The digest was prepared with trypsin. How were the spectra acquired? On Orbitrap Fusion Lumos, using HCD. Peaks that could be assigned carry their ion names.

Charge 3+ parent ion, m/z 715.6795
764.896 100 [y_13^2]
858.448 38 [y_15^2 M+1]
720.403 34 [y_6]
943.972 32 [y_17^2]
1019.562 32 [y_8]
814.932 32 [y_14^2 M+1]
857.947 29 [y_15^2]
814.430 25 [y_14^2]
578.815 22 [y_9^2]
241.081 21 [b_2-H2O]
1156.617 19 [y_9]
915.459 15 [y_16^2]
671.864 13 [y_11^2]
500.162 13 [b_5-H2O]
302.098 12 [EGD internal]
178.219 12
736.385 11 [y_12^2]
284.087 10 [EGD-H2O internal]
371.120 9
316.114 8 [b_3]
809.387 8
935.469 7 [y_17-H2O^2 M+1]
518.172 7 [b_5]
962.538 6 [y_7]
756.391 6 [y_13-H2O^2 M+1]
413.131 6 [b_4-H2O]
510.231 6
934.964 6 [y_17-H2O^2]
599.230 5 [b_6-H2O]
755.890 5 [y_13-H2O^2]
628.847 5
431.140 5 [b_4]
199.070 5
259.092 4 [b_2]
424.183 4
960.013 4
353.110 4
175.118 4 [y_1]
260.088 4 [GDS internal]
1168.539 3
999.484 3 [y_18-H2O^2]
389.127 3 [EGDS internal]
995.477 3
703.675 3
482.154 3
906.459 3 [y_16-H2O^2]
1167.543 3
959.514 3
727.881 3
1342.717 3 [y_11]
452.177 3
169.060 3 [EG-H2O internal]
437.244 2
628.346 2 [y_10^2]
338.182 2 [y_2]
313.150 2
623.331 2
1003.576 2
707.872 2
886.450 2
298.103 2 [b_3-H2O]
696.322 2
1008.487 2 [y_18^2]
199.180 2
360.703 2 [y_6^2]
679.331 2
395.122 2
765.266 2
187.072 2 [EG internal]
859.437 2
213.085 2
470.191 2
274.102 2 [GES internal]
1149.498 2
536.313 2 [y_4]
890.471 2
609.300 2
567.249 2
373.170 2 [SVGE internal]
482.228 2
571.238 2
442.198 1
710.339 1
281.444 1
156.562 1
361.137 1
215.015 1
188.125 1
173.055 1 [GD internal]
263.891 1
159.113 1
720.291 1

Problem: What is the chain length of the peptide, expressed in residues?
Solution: 19 residues in total.

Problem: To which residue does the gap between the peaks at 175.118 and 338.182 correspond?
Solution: Observed difference: 163.064. Matching residue: tyrosine (Y). Residue mass: 163.063.

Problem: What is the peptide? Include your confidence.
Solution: [+42.0106]-SEGDSVGESVHGK[+114.0429]PSVVYR (prob. 99%)

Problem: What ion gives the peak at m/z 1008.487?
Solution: Peak m/z 1008.487 -> y_18^2: the last 18 residues (EGDSVGESVHGKPSVVYR), charge 2+.

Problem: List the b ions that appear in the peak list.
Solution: b2, b3, b4 and b5.